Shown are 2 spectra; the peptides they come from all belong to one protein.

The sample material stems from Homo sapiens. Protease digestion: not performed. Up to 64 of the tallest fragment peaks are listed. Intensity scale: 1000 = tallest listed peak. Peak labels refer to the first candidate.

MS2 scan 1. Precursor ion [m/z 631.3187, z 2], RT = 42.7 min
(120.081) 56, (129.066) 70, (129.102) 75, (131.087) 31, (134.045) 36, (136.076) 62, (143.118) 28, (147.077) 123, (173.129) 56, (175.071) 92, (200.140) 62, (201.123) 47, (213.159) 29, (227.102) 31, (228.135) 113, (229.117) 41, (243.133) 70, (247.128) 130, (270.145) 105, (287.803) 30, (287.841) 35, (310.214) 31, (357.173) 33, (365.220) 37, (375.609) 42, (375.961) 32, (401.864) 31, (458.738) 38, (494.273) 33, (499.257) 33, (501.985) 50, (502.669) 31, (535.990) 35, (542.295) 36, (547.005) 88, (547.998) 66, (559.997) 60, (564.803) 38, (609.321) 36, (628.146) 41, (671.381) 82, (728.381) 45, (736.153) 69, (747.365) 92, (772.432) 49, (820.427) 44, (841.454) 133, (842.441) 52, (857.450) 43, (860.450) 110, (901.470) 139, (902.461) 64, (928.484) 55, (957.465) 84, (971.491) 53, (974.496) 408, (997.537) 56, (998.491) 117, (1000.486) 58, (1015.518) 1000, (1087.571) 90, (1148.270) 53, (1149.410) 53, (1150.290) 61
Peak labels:
  134.045 y1
  147.077 a2
  173.129 internal SL-CO
  175.071 b2
  200.140 internal LN-CO
  201.123 internal SL
  228.135 internal LN
  229.117 y2-H2O
  247.128 y2
  270.145 b3-H2O
  499.257 b9-H2O 2+
  564.803 b10 2+
  671.381 b6
  747.365 y6
  842.441 y7-H2O
  860.450 y7
  901.470 b8
  957.465 y8-NH3
  974.496 y8
  998.491 b9-NH3
  1015.518 b9
  1087.571 y9
Best candidate: SSLNLRETNLD
Confidence: secure

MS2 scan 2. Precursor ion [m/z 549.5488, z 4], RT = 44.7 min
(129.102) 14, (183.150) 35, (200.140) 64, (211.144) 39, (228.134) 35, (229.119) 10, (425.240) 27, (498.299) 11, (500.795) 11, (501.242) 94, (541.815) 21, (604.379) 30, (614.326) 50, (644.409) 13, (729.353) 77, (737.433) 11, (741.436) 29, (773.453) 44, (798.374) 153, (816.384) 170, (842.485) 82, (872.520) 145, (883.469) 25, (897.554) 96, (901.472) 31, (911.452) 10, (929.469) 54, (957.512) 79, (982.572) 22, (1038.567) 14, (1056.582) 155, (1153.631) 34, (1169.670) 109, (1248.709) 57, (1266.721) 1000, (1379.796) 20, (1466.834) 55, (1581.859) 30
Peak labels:
  183.150 internal LP-CO
  200.140 internal NL-CO
  211.144 internal LP
  228.134 internal NL
  229.119 internal LD
  425.240 internal PLVD
  501.242 b4
  604.379 y5
  614.326 b5
  729.353 b6
  741.436 y6
  798.374 b7-H2O
  816.384 b7
  842.485 y7
  901.472 a8
  911.452 b8-H2O
  929.469 b8
  957.512 y8
  1038.567 y9-H2O
  1056.582 y9
  1169.670 y10
  1248.709 y11-H2O
  1266.721 y11
  1379.796 y12
  1466.834 y13
  1581.859 y14
Best candidate: RETNLDSLPLVDTHSKRTL
Confidence: secure

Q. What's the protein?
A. Vimentin (VIM, P08670).

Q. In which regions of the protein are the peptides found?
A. SSLNLRETNLD (419-429), RETNLDSLPLVDTHSKRTL (424-442).

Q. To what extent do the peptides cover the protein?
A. In residues: 24 of 466, or 5%.